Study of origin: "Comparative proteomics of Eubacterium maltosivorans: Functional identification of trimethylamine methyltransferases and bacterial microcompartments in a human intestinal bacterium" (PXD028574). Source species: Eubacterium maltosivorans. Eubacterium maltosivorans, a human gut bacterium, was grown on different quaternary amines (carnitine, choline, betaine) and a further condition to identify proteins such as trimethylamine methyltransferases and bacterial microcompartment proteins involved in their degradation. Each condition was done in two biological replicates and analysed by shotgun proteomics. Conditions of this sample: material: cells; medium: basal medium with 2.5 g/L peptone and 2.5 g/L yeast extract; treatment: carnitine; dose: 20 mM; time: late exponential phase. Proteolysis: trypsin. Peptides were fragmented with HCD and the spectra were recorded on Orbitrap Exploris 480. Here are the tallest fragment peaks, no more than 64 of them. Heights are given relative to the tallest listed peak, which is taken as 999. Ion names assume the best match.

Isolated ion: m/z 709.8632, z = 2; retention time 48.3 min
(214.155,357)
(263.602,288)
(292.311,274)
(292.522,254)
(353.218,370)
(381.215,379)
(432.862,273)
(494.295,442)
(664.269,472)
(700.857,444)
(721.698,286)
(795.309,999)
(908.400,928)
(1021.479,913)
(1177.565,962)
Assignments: y5 (664.269), y6 (795.309), y7 (908.400), y8 (1021.479), y10 (1177.565), b4-NH3 (381.215), b5-NH3 (494.295), a2 (214.155), parent-H2O(2+) (700.857)
Possible sequences:
1) QLGVLLMEDMNR (probable)
Modified residues: none; Bonds covered: 5 of 11; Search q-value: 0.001; From protein: Glutamate decarboxylase (CPZ25_017700, A0A4P9CDW7); Location: 433-444; Protein's organism: Eubacterium maltosivorans; Specificity: one end was not made by the enzyme; Stretches of unproven order: Q1-L2, G3-V4, E8-R12